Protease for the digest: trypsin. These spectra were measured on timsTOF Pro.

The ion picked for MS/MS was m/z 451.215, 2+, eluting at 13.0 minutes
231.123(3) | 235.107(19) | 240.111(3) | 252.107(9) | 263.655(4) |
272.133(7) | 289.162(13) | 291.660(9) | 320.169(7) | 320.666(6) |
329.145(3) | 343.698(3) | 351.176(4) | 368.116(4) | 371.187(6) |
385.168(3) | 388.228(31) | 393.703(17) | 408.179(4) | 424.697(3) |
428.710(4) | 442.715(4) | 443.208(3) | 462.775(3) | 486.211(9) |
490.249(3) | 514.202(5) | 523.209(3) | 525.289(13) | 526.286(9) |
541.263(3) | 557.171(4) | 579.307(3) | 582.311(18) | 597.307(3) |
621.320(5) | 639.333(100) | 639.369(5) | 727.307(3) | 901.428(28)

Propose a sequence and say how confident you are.
N(deam)FGGHVGGR (prob. 99%)

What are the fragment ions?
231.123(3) ? | 235.107(19) a2 | 240.111(3) ? | 252.107(9) int(GGH) | 263.655(4) ? |
272.133(7) y3-NH3 | 289.162(13) y3 | 291.660(9) y6++ | 320.169(7) y7++ | 320.666(6) ? |
329.145(3) ? | 343.698(3) ? | 351.176(4) int(GGHV) | 368.116(4) ? | 371.187(6) ? |
385.168(3) ? | 388.228(31) y4 | 393.703(17) y8++ | 408.179(4) ? | 424.697(3) ? |
428.710(4) ? | 442.715(4) ? | 443.208(3) ? | 462.775(3) ? | 486.211(9) a5 |
490.249(3) ? | 514.202(5) b5 | 523.209(3) ? | 525.289(13) y5 | 526.286(9) ? |
541.263(3) ? | 557.171(4) ? | 579.307(3) ? | 582.311(18) y6 | 597.307(3) ? |
621.320(5) ? | 639.333(100) y7 | 639.369(5) ? | 727.307(3) b8 | 901.428(28) precursor

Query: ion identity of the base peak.
You are looking at y7 at m/z 639.333, which corresponds to the last 7 residues (GGHVGGR), charge 1+.

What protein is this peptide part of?
Outer membrane protein beta-barrel domain-containing protein (SAMN05444388_10882, A0A1M5RBA5), residues 124 to 132 (other genes whose proteins hold it: 1).

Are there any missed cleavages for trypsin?
None were missed.